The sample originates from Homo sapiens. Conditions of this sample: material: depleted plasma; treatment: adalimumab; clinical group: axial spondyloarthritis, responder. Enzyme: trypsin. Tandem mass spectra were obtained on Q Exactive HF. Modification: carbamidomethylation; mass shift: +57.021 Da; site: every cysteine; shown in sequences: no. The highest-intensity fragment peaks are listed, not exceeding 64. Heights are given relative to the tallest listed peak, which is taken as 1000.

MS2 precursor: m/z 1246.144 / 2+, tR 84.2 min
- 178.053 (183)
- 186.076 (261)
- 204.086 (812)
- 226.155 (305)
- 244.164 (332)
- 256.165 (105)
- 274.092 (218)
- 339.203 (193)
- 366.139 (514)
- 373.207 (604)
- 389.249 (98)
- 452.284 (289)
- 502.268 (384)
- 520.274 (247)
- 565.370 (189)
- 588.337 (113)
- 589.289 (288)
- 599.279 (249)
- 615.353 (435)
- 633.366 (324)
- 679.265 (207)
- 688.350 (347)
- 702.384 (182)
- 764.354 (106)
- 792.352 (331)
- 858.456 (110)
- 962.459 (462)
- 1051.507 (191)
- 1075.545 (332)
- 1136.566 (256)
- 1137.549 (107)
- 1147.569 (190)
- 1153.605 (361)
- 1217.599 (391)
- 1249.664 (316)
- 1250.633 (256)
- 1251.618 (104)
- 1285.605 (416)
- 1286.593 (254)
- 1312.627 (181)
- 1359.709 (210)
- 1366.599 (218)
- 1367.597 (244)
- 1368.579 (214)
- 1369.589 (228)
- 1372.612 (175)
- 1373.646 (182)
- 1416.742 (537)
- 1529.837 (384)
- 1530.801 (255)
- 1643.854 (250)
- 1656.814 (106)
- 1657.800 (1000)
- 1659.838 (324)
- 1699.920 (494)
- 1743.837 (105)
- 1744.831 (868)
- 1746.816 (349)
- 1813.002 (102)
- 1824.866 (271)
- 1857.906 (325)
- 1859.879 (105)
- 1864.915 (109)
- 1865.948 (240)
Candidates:
1. GPEEEHLGILGPVIW(+3.99)AEVGDTIR (0.35)
Fragment ions:
| m/z | ion |
|---|---|
| 389.249 | y(3) |
| 1359.709 | y(12) |
| 1416.742 | y(13) |
| 1529.837 | y(14) |
| 1699.920 | y(16) |
| 1813.002 | y(17) |
| 679.265 | b(6) |
| 792.352 | b(7) |
| 962.459 | b(9) |
| 1075.545 | b(10) |
| 764.354 | a(7) |